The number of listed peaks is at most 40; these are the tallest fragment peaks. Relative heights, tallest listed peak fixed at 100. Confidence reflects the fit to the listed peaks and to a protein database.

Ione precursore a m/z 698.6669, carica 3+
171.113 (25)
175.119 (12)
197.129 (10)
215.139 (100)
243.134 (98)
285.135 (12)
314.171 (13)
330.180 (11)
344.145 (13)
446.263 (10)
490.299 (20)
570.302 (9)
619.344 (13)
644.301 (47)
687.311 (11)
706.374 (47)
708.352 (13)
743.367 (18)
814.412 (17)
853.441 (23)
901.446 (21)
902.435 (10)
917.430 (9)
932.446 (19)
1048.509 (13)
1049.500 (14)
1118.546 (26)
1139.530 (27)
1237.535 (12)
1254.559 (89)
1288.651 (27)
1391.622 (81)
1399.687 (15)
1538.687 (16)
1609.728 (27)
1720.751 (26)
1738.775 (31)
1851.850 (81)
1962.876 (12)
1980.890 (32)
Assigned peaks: 175.12 y1 +R; 490.30 y4 +TLT; 619.34 y5 +E; 706.37 y6 +S; 853.44 y7 +F; 1139.53 y10 +GND; 1254.56 y11 +N[Deamidated]; 1391.62 y12 +H; 1538.69 y13 +F; 1609.73 y14 +A; 1738.78 y15 +E; 1851.85 y16 +I; 1980.89 y17 +E; 243.13 b2 +IE; 1237.54 y11-NH3; 687.31 y12-H2O++; 1720.75 y15-H2O; 917.43 y16-H2O++; 1962.88 y17-H2O; 215.14 a2; 285.14 int FH; 314.17 int IEA
Leading candidate: IEIEAFHN[Deamidated]GNDFSETLTR
How sure: 0.98
Elemental formula: C91H136N24O33; Theoretical neutral mass: 2092.9702 Da; Error: +4.2 ppm; Explained intensity: 71%; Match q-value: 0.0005; Precursor neutral mass: 2092.979 Da; Order not fixed by the main ion series: G9-D11, T15-T17

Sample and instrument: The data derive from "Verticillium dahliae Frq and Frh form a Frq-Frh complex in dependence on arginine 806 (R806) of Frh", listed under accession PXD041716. Species of origin: Verticillium dahliae JR2. Sample details: strain: JR2; material: mycelium; medium: simulated xylem medium; time: 2 days; extract: GFP pull-down eluate. Digestion enzyme: trypsin. MS instrument: Q Exactive HF. The peak lists were processed by MaxQuant, which moves fragments of known charge to their 1+ m/z.